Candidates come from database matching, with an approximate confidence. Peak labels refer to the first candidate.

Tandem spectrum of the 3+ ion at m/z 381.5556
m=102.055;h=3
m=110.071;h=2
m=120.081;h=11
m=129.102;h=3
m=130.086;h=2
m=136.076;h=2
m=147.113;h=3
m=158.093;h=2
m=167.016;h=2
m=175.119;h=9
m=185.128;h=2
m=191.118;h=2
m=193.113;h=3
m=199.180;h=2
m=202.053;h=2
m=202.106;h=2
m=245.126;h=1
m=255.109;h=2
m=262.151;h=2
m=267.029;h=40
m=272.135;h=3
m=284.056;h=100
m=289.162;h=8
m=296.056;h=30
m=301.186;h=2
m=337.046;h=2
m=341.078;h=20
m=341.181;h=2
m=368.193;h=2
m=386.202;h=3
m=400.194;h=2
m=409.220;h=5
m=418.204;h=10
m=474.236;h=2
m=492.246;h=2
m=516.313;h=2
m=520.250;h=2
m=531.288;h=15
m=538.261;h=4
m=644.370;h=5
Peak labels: imm E at 102.06; y1-NH3 at 158.09; y1 at 175.12; b2 at 185.13; y2-NH3 at 272.14; y2 at 289.16; b4-H2O at 368.19; b4 at 386.20; y3-H2O at 400.19; y3 at 418.20; y4 at 531.29; y5 at 644.37
Assignment: LANSLLLENR
Reliability: confident
Elemental formula: C49H87N15O16
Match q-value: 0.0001
Protein match: Apolipoprotein Bb, tandem duplicate 1 isoform X1 (apobb.1, A0A8M2B7H0)
Residues: 3052-3061
Neutral mass: 1141.645 Da
Residues the ladder does not order: L1-A2, N3-S4

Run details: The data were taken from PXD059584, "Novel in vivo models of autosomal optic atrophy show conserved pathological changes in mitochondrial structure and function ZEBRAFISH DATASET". The sample under study is from Danio rerio. Experimental condition: material: larval heads. The sample was digested using trypsin. The experiment used Q Exactive as its mass spectrometer. Fragments with a clear isotope pattern were recalculated as singly charged ions.